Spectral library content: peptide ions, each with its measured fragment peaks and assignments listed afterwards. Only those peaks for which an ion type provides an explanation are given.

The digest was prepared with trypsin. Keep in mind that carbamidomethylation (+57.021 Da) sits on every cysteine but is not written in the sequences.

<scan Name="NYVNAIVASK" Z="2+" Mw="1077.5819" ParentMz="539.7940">
<masses>250.113 278.110 284.193 305.178 377.179 398.234 404.246 491.219 517.330 530.788 562.260 588.365 685.380 702.408 783.469 801.478 964.551</masses>
<heights>316 219 25 248 163 23 237 26 123 58 86 217 40 999 37 922 76</heights>
<label>"a2" "b2" "internal-AIV" "y3" "b3" "internal-VNAI" "y4" "b4" "y5" "precursor-H2O(2+)" "b5" "y6" "y7-NH3" "y7" "y8-H2O" "y8" "y9"</label>
</scan>
P(correct): 0.99

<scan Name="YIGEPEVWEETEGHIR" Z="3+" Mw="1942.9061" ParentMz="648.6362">
<masses>249.156 277.154 288.202 334.170 412.201 435.221 463.214 482.278 594.283 641.293 692.828 712.369 732.336 825.382 834.384 841.409 970.453 1156.544 1481.693 1780.854</masses>
<heights>337 37 21 93 38 123 124 35 59 26 32 183 25 33 313 137 223 49 999 106</heights>
<label>"a2" "b2" "y2" "b3" "y7-H2O(2+)" "a4" "b4" "y4" "y15(3+)" "internal-PEVWE" "y11(2+)" "y6" "y12-H2O(2+)" "y14-H2O(2+)" "y14(2+)" "y7" "y8" "y9" "y12" "y15"</label>
</scan>
P(correct): 0.99